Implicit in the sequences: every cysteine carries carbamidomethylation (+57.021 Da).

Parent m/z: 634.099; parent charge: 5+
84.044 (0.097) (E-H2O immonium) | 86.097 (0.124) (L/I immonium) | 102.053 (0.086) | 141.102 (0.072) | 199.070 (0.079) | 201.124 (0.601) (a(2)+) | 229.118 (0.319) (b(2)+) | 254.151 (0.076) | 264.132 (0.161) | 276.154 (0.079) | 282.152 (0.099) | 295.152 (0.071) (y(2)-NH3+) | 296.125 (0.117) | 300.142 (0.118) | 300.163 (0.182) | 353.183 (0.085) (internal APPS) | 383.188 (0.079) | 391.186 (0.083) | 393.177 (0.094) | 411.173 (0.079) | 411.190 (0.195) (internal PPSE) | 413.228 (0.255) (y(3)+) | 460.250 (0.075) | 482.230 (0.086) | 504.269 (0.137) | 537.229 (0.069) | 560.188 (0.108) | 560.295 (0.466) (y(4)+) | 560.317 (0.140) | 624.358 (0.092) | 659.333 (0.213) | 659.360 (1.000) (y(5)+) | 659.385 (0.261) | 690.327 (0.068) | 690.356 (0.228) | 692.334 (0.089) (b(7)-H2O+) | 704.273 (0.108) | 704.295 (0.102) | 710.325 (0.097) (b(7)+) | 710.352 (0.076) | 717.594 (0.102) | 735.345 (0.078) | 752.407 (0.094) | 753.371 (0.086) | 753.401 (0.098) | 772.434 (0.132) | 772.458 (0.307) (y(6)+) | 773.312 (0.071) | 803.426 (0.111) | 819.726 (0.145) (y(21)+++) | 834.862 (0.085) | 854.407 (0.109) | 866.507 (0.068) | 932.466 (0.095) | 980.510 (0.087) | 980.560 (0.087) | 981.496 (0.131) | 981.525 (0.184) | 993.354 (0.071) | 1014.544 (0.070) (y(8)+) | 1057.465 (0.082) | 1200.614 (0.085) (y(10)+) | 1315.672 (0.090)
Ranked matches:
1) DLAPPSEPSESFQEHTVDGENQIVFTHR [0.90]
Modified residues: none; Chemical formula: C137H204N38O49; Calculated monoisotopic mass: 3165.4639 Da; Intensity explained: 44%; Bonds covered: 8 of 27; Organism: Homo sapiens; Precursor neutral mass: 3165.459 Da

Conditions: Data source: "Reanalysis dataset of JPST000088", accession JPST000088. Sample source (organism): Homo sapiens. Cleaved with trypsin. Spectra were acquired on TripleTOF 5600.